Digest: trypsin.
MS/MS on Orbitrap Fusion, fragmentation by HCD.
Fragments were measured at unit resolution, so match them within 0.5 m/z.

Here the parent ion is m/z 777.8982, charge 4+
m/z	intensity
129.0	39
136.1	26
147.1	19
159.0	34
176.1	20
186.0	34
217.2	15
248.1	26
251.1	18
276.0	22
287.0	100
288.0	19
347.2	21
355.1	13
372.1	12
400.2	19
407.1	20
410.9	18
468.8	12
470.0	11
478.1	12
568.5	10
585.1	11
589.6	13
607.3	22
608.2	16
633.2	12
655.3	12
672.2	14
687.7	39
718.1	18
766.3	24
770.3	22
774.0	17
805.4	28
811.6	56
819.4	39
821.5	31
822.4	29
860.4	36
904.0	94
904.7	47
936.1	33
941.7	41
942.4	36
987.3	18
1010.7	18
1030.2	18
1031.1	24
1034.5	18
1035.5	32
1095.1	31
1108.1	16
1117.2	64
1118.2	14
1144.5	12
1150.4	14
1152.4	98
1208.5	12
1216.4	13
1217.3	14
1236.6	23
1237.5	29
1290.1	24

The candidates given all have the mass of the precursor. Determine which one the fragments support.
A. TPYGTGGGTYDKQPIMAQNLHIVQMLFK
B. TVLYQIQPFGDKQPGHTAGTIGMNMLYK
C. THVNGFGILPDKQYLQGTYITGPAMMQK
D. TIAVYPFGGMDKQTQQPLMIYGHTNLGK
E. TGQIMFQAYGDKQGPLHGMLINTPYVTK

(E)
Totals of matched b and y ions: 2 for A, 5 for B, 4 for C, 7 for D and 22 for E.

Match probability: 0.99
Annotated peaks:
129.0,y1-18
136.1,imm. Y
147.1,y1
159.0,b2
248.1,y2
287.0,b3
347.2,y3
400.2,b4
607.3,y5
633.2,y17(3+)
687.7,b19(3+) or y12(2+)
805.4,y7-17 or y22-18(3+)
860.4,y23(3+) or b8-17
904.0,y24(3+)
941.7,y25(3+)
1031.1,b19(2+)
1035.5,y19(2+)
1144.5,b21(2+)
1152.4,y21(2+)
1216.4,y22(2+)
1236.6,y11
1290.1,y23(2+)